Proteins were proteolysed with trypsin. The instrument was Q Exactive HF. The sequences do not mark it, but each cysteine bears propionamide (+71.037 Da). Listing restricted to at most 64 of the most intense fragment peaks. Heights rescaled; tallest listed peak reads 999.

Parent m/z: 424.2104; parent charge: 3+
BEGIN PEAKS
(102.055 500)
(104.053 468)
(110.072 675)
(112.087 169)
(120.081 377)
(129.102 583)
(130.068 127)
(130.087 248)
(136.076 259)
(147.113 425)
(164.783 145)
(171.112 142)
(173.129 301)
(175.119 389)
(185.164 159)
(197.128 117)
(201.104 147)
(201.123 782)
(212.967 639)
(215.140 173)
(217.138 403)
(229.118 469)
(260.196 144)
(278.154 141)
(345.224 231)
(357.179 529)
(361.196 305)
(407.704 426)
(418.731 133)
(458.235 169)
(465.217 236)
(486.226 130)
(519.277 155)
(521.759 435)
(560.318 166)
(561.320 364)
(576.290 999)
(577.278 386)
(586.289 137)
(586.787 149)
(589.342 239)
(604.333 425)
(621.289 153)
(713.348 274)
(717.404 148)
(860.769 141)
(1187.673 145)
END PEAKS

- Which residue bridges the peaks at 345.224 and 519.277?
  The gap comes to 174.053. The residue that fits is cysteine (C) with propionamide, residue mass 174.046.

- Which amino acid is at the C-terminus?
  The residue is arginine (R).

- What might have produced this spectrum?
  VELDTHGCGLR (99%)

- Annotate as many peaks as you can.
  y5 = 576.290, a2 = 201.123, imm H = 110.072, y6++ = 357.179, imm E = 102.055, b2 = 229.118, y9++ = 521.759, y7++ = 407.704, y1 = 175.119, y10-H2O++ = 577.278, y6 = 713.348, y8++ = 465.217, y3 = 345.224, imm R-NH3 = 112.087, y4 = 519.277, internal GL = 171.112

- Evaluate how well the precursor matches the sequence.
  The computed m/z is 424.2118; the error is therefore -3.3 ppm.

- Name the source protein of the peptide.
  Vacuolar protein sorting-associated protein 11 homolog (VPS11, Q24K07), residues 224 to 234.

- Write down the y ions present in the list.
  y1, y3, y4, y5, y6, y7, y8 and y9.

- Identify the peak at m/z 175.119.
  For m/z 175.119, the assignment is y1: the last residue (R), charge 1+.